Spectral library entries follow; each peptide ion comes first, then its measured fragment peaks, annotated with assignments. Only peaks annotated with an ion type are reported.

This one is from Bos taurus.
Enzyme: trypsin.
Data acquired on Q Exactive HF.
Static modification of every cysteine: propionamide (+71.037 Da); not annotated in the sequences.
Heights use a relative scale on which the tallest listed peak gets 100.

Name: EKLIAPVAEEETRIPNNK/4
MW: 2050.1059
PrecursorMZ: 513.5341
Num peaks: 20
147.113 20 y_1
169.133 24 internal PV-28
173.092 12 internal AE-28
197.129 11 internal PV
201.086 12 internal AE
240.134 12 b_2-18
258.144 22 b_2
261.155 34 y_2
326.706 14 b_6(2+)
455.223 11 y_4-17
472.250 30 y_4
499.592 15 y_13(3+)
537.341 22 b_5-18
550.786 22 y_9(2+)
555.354 24 b_5
615.309 38 y_10(2+)
650.826 100 y_11(2+)
700.366 22 y_12(2+)
748.888 13 y_13(2+)
1100.567 10 y_9
Estimated confidence: 98%